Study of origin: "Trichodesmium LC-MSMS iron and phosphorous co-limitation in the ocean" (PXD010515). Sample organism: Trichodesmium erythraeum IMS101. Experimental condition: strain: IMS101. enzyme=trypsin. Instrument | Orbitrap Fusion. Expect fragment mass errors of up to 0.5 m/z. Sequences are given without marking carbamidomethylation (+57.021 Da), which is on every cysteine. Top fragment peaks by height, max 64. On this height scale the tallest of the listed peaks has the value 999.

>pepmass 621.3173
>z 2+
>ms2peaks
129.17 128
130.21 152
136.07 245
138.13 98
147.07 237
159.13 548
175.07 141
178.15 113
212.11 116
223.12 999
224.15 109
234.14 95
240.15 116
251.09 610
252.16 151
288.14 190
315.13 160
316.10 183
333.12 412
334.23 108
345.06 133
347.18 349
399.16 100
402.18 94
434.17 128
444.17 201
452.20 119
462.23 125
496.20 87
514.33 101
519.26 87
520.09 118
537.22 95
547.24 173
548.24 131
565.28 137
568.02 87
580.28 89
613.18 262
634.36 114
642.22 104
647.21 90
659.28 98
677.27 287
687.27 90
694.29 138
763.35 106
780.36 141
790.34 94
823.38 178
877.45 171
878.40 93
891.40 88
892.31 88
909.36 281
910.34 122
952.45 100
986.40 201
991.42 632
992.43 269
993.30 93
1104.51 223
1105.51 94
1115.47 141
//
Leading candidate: HLNSISQEWK, 99%
Mods: none; Formula: C55H84N16O17; Monoisotopic mass: 1240.6200 Da; Intensity explained: 64%; Bonds covered: 8 of 9; Stretches of unproven order: S6-Q7
Labelled peaks: 147.07 y1 | 159.13 imm(W) | 223.12 a2 | 251.09 b2 | 315.13 y2-H2O | 316.10 y2-NH3 | 333.12 y2 | 347.18 b3-H2O | 434.17 b4-H2O | 444.17 y3-H2O | 452.20 b4 | 462.23 y3 | 496.20 y8^2 | 537.22 a5 | 547.24 b5-H2O | 565.28 b5 | 634.36 b6-H2O | 659.28 y5-H2O | 677.27 y5 | 763.35 b7-NH3 | 780.36 b7 | 790.34 y6 | 877.45 y7 | 878.40 y7 M+1 | 891.40 b8-H2O | 909.36 b8 | 910.34 b8 M+1 | 991.42 y8 | 992.43 y8 M+1 | 1104.51 y9 | 1105.51 y9 M+1